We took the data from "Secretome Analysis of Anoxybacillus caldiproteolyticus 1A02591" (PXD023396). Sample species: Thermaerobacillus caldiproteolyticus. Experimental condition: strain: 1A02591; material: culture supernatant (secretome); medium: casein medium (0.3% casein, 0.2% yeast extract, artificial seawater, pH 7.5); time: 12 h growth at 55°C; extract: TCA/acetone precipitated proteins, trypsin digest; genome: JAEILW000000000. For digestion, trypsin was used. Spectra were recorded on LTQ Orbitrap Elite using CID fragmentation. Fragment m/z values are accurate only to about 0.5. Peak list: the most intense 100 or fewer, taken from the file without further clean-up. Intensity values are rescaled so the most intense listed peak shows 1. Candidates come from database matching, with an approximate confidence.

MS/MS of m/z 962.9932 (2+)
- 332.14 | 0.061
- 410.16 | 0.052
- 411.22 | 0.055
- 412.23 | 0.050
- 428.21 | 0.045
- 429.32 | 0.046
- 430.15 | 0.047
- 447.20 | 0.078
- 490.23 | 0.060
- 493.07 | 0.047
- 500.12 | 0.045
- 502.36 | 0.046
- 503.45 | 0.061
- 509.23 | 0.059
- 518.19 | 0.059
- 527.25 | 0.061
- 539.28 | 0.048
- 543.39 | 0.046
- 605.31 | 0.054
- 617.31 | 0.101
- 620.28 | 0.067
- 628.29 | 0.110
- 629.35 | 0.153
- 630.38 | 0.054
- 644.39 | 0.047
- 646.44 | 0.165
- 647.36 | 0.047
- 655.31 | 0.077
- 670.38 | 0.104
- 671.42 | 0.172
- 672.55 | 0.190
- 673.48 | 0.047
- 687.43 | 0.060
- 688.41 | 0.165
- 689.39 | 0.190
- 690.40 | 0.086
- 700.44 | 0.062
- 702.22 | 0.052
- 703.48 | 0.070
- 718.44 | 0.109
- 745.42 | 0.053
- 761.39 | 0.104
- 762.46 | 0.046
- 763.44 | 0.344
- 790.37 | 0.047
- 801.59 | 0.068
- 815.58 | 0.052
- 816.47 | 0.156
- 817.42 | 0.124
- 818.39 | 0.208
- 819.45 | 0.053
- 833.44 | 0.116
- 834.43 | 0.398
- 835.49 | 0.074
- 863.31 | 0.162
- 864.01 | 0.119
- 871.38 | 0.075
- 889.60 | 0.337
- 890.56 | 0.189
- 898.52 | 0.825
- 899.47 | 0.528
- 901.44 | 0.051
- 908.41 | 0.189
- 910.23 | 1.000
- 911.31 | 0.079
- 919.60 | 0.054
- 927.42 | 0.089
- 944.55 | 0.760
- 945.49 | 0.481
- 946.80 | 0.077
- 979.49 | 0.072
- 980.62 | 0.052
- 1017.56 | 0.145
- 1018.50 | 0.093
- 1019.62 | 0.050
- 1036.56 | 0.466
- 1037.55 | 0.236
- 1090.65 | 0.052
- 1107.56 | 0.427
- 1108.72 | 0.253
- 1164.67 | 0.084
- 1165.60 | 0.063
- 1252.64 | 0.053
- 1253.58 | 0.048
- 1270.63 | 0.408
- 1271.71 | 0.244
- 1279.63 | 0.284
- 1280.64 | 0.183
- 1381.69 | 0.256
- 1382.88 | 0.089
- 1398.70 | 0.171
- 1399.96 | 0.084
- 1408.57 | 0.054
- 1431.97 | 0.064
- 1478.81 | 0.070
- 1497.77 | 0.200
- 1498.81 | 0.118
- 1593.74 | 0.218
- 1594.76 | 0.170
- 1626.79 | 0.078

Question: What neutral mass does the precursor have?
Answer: 1923.972 Da, from (m/z − 1.00728) × 2.

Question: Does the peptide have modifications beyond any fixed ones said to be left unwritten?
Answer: None.

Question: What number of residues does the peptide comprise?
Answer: Length: 18 residues.

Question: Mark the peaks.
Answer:
y3 +KGK	332.14
y4 +D	447.20
y5 +A	518.19
y6 +Q	646.44
y7 +D	761.39
y8 +F	908.41
y9 +A	979.49
y9^2+	490.23
y10 +G	1036.56
y11 +A	1107.56
y12 +Y	1270.63
y13 +Q	1398.70
y14 +V	1497.77
y15 +E	1626.79
y17^2+ +KV	927.42
b4	428.21
b5 +V	527.25
b6 +Q	655.31
b7 +Y	818.39
b8 +A	889.60
b10 +GA	1017.56
b11 +F	1164.67
b12 +D	1279.63
b14 +QA	1478.81
b15 +D	1593.74
y4-H2O	429.32
y4-NH3	430.15
y6-H2O	628.29
y6-NH3	629.35
y12-H2O	1252.64
y13-NH3	1381.69
b4-H2O	410.16
b4-NH3	411.22
a7	790.37
y6-NH3 isotope	630.38
y6 isotope	647.36
y7 isotope	762.46
b7 isotope	819.45
b8 isotope	890.56
y9 isotope	980.62
y10 isotope	1037.55
y11 isotope	1108.72
b11 isotope	1165.60
y12 isotope	1271.71
b12 isotope	1280.64
y13-NH3 isotope	1382.88
y14 isotope	1498.81
b15 isotope	1594.76

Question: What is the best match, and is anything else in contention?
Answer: AKVEVQYAGAFDQADKGK
Estimated confidence: 99%